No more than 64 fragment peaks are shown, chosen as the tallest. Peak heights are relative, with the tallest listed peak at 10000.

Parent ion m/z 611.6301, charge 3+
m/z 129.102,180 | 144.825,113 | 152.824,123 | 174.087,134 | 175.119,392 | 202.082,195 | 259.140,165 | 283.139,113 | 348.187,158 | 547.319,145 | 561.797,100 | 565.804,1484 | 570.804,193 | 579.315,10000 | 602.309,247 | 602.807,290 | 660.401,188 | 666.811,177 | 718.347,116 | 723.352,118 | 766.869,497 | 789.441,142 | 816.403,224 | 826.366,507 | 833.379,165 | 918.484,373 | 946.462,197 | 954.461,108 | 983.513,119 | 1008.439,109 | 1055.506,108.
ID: NSVSLSW(+3.99)TKPEHDGGSK (0.40); another sequence or form (0.60)
Measured neutral mass: 1831.868 Da
What each peak is: 348.187 y4+, 826.366 y8+, 954.461 y9+, 1055.506 y10+, 666.811 y12++, 723.352 y13++, 766.869 y14++, 816.403 y15++, 202.082 b2+, 129.102 y1-H2O+, 283.139 b3-H2O+, 174.087 a2+

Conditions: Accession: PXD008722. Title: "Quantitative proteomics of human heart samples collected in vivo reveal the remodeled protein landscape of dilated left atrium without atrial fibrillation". The origin of the sample is Homo sapiens. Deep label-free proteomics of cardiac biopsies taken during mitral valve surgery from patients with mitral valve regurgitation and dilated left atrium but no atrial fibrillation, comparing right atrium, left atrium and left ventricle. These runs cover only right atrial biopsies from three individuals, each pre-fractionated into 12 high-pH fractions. The sample: material: right atrium biopsy; clinical group: mitral valve regurgitation; fraction: 12. enzyme=trypsin. Which instrument and fragmentation? Q Exactive and HCD.